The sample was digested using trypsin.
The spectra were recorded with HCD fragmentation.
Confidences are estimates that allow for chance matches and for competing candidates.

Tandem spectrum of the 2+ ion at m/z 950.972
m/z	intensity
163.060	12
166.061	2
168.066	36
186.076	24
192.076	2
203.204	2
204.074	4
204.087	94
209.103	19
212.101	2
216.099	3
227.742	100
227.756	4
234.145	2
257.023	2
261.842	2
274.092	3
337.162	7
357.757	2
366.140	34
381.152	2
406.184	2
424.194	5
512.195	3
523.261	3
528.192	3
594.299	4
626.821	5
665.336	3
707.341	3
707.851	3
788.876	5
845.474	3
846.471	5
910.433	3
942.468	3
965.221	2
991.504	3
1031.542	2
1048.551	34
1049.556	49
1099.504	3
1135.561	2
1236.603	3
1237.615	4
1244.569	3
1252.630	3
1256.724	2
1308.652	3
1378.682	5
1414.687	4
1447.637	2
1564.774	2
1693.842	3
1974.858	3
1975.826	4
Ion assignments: y2 +SK = 234.145 | y10 = 991.504 | y12 +GS = 1135.561 | y13 +T = 1236.603 | y15 +AA = 1378.682 | y17 +SV = 1564.774 | b2 +AH = 209.103 | b3 +Q = 337.162 | b4 +S = 424.194 | b5 +V = 523.261 | b6 +A = 594.299 | b7 +A = 665.336 | b10 +TGS = 910.433 | b4-H2O = 406.184 | parent-NH3^2 = 942.468 | y13 13C = 1237.615
Potential peptides:
  AHQSVAATGSPSSTQSAVSK (0.90)
PTMs: none
Matched intensity: 13%
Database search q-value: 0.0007
Residues whose order the peaks leave open: A1-H2, G9-S10, P11-V18, S19-K20